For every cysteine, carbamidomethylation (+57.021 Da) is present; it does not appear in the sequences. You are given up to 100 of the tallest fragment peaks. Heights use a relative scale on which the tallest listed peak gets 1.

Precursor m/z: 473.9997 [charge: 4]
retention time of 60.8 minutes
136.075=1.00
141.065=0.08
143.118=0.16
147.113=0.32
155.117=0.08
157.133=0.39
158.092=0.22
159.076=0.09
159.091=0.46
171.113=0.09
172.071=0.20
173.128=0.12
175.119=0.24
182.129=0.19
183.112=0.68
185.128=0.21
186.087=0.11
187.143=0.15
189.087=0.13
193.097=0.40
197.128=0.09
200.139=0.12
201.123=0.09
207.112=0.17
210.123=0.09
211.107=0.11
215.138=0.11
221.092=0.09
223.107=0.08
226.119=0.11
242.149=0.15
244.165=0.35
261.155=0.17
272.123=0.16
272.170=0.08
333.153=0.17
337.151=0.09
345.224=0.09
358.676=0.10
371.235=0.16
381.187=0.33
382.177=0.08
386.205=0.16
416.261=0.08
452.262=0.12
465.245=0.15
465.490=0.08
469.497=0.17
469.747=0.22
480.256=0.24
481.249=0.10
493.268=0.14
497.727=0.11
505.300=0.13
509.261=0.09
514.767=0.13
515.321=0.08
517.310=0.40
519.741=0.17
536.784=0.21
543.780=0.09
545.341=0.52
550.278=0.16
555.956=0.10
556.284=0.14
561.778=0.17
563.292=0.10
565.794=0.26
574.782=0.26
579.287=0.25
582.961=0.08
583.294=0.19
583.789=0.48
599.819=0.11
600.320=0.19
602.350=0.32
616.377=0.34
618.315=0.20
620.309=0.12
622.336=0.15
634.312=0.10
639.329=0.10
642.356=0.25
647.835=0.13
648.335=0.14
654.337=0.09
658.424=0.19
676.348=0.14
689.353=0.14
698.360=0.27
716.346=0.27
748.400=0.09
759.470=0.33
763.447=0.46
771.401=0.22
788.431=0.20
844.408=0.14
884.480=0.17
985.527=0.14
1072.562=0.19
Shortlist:
1. QVGNVTKPTVIISQEGGK, carrying a calcium ion in place of two protons (+37.947 Da) at an undetermined site, probability 40%
2. anything else, probability 60%
Fragment matches: 583.789: y11^2, 381.187: b4-18, 147.113: y1, 698.360: y13^2, 574.782: y11-18^2, 480.256: b5-18, 469.747: parent-18^4 13C, 261.155: y3, 469.497: parent-18^4, 648.335: y12^2 13C, 689.353: y13-18^2, 647.835: y12^2, 200.139: a2, 211.107: b2-17, 555.956: y16^3, 639.329: y12-17^2, 210.123: b2-18

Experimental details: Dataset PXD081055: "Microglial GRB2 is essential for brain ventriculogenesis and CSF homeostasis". In terms of species, the sample is from Mus musculus. Conditions of this sample: material: whole brain; genotype: microglia-specific Grb2 knockout (Cx3cr1-Cre Grb2 fl/fl); health: hydrocephalus. The sample was digested using trypsin. Instrument used: Q Exactive Plus. Fragmentation used: HCD.